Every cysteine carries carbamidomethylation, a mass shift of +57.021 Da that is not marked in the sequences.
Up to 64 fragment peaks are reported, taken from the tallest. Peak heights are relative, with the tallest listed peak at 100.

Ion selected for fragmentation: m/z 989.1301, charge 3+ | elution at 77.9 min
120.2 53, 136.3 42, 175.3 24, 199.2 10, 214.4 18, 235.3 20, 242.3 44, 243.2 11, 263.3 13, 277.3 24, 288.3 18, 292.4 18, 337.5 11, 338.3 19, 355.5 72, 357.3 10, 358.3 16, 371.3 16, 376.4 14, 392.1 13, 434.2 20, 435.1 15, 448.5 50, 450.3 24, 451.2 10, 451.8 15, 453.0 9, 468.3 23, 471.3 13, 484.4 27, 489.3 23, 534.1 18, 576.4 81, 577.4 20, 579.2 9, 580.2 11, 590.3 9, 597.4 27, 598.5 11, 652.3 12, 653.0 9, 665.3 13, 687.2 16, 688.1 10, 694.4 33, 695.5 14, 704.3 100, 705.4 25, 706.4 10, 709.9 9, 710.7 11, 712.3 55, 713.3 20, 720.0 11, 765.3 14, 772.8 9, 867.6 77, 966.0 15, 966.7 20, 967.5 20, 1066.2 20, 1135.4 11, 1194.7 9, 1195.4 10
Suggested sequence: QLIIEDPYYGNDSDFEVVYQQCLR at M+1
Conf.: fairly confident
PTMs: only the fixed ones
Backbone bonds with an ion: 13 of 23
Protein's organism: Mus musculus
Stretches of unproven order: Q1-L2, E5-D6, P7-D12, S13-F15, E16-V17
Assigned peaks: Imm-F at 120.2; Imm-Y at 136.3; y_1 at 175.3; a_2 at 214.4; b_2 at 242.3; y_2 at 288.3; b_3-H2O at 337.5; b_3-NH3 at 338.3; b_3 at 355.5; y_3 at 448.5; b_4 at 468.3; y_4 at 576.4; y_4 13C at 577.4; b_6-H2O at 694.4; b_6-H2O 13C at 695.5; y_5 at 704.3; y_5 13C at 705.4; b_6 at 712.3; b_6 13C at 713.3; y_12^2+ at 772.8; y_6 at 867.6; y_7 at 966.7; y_9 at 1194.7; b_20^2+ at 1195.4

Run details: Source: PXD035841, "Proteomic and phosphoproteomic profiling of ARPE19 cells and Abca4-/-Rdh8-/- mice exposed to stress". The study's record names Homo sapiens and Mus musculus. Recorded for this sample: genotype: Abca4-/-Rdh8-/- double knockout; material: retina. Digestion of the proteins employed trypsin. Instrument and fragmentation method: Orbitrap Fusion Lumos, HCD. Fragment masses are of low resolution, good to about 0.5 m/z.